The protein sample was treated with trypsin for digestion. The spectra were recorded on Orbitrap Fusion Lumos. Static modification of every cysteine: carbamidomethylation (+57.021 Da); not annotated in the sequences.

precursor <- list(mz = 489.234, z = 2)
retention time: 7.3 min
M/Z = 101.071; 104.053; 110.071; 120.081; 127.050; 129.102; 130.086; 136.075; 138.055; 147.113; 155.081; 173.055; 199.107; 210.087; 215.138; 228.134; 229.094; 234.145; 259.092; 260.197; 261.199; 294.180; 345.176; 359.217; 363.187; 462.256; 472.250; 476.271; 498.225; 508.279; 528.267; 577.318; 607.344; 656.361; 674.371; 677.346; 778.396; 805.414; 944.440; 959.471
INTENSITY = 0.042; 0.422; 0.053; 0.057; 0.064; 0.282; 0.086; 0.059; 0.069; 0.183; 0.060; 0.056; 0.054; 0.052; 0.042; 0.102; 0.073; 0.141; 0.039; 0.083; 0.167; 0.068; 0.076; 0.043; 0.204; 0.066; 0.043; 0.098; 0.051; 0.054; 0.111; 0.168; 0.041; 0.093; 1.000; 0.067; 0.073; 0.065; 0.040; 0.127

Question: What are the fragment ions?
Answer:
* 104.053 = M immonium
* 129.102 = y1-18
* 130.086 = y1-17
* 147.113 = y1
* 173.055 = b2
* 199.107 = PT internal
* 215.138 = TL internal
* 345.176 = y3-18
* 363.187 = y3
* 476.271 = y4
* 528.267 = PTLTD internal
* 577.318 = y5
* 656.361 = y6-18
* 674.371 = y6
* 805.414 = y7

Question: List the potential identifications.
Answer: GDMPTLTDK
How sure: 0.99

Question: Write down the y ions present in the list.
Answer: y1, y3, y4, y5, y6 and y7.